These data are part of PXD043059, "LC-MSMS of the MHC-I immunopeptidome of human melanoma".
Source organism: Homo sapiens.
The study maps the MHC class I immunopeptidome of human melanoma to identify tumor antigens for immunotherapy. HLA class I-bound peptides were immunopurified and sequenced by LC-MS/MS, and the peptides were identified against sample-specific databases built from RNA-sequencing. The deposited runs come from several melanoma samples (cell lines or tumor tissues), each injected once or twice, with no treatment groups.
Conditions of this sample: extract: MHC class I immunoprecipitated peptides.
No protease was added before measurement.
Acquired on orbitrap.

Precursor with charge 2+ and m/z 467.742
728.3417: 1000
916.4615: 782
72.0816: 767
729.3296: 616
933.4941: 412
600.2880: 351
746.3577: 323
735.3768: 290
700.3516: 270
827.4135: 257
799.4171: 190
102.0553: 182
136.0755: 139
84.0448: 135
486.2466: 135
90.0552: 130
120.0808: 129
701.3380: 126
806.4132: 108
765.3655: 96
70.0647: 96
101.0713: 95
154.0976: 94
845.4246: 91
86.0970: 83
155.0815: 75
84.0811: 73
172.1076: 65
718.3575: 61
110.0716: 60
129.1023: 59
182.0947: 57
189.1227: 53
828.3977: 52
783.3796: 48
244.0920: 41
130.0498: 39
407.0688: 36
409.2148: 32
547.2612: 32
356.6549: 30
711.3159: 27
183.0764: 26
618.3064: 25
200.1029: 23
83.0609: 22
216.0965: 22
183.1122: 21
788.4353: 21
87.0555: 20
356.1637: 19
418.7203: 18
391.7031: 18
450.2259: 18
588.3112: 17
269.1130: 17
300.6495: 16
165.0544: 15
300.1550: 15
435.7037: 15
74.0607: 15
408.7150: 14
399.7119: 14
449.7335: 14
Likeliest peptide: QAFRNEVA [confident, 99%]
PTMs: none | Matched intensity: 63% | Bond coverage: 5 of 7 | Residues the ladder does not order: R4-E6
Identified fragments:
mz,ion
728.3417,b_6-H2O
72.0816,immonium V
729.3296,b_6-NH3
600.2880,b_5-NH3
746.3577,b_6
735.3768,y_6
827.4135,b_7-H2O
102.0553,immonium E
84.0448,immonium E-H2O
486.2466,b_4-NH3
90.0552,y_1
120.0808,immonium F
806.4132,y_7
101.0713,a_1
845.4246,b_7
172.1076,a_2
718.3575,y_6-NH3
182.0947,b_2-H2O
189.1227,y_2
828.3977,b_7-NH3
244.0920,internal NE
547.2612,internal FRNE
183.0764,b_2-NH3
200.1029,b_2
216.0965,internal NE-CO
87.0555,immonium N
588.3112,y_5
300.6495,b_5-NH3^2
300.1550,y_3-H2O